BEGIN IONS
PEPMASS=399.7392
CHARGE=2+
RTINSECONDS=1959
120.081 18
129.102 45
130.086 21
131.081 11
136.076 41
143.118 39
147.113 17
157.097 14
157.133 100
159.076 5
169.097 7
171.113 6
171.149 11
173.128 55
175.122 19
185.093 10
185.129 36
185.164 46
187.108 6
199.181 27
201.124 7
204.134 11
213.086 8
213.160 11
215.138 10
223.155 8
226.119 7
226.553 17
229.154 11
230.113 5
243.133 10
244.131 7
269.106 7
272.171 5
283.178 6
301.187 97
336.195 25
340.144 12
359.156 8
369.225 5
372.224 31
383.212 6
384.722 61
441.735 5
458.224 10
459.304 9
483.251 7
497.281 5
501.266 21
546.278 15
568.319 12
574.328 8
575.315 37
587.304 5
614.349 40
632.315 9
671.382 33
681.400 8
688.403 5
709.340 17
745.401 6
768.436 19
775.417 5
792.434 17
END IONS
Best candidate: ALLEAPGK (near certain)
Modifications: none | Calculated mass: 797.4647 Da | Error: -1.1 ppm | Matched intensity: 37% | Bonds covered: 6 of 7 | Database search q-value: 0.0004 | From protein: Probable glycine dehydrogenase (decarboxylating) subunit 1 (gcvPA, H9UCE7) | Position in protein: 246-253 | Taxon: Fervidobacterium pennivorans | Neutral mass: 797.464 Da | Order not fixed by the main ion series: A1-L2
Labelled peaks: [(157.133, "a_2"), (301.187, "y_3"), (129.102, "y_1-H2O"), (614.349, "y_6"), (185.129, "b_2"), (372.224, "y_4"), (130.086, "y_1-NH3"), (501.266, "y_5"), (147.113, "y_1"), (204.134, "y_2"), (226.119, "int(APG)"), (483.251, "y_5-H2O"), (283.178, "y_3-H2O"), (187.108, "y_2-NH3")]

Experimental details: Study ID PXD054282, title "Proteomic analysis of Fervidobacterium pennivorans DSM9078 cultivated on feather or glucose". Derived from Fervidobacterium pennivorans DSM 9078. Digestion was done with trypsin. Recorded on Orbitrap Exploris 480.